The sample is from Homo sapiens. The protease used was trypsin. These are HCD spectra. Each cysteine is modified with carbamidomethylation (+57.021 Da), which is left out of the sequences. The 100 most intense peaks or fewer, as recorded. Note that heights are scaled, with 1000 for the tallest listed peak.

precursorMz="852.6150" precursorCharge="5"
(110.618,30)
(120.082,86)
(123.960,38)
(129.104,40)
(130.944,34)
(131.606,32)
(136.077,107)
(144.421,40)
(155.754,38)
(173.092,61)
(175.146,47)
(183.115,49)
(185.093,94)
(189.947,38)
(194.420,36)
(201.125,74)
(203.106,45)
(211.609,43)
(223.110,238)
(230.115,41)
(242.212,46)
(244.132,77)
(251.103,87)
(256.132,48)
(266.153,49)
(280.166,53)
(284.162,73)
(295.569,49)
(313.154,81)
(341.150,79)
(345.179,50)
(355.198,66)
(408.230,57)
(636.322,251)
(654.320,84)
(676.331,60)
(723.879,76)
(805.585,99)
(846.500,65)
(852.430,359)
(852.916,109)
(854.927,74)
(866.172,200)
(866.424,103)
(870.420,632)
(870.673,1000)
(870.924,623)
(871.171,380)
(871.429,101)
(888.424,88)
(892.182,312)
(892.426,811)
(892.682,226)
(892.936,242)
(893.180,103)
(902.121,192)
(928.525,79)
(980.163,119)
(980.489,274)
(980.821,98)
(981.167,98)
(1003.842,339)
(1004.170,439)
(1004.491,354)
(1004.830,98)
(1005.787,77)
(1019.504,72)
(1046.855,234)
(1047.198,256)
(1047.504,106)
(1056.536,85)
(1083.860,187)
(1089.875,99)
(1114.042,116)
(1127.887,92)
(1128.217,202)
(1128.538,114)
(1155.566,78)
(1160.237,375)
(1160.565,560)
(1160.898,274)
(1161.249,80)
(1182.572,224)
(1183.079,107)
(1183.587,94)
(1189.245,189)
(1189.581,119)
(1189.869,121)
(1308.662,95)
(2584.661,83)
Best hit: VTTAASYSPDQEASFLQVHDFFQQDLKEGFHVSM[+15.9949]LNR
Assignment confidence: 0.90
Monoisotopic mass: 4258.0066 Da
Mass error: +7.5 ppm
Share of listed intensity explained: 39%
Protein match: Voltage-dependent calcium channel gamma-4 subunit (CACNG4, Q9UBN1)
Residues: 286-322
Protein's organism: Homo sapiens
Measured neutral mass: 4258.039 Da
Identified fragments:
- imm F, 120.082
- imm Y, 136.077
- b2-H2O, 183.115
- b2, 201.125
- internal-AAS, 230.115
- internal-TAA, 244.132
- b3-H2O, 284.162
- internal-PDQ, 341.150
- internal-TTAA, 345.179
- b4-H2O, 355.198
- y5, 636.322
- b7-H2O, 676.331
- y12++, 723.879
- y22+++, 902.121
- y24+++, 980.163
- y24+++ 13C, 980.489
- y24+++ 13C2, 980.821
- y25+++, 1003.842
- y25+++ 13C, 1004.170
- y8, 1019.504
- y26+++, 1046.855
- y26+++ 13C, 1047.198
- y17++, 1056.536
- y18++, 1114.042
- y28+++, 1127.887
- y28+++ 13C, 1128.217
- y29+++, 1160.237
- y29+++ 13C, 1160.565
- y29+++ 13C2, 1160.898
- y19++, 1182.572
- y19++ 13C, 1183.079
- y19++ 13C2, 1183.587
- y30+++, 1189.245
- y30+++ 13C, 1189.581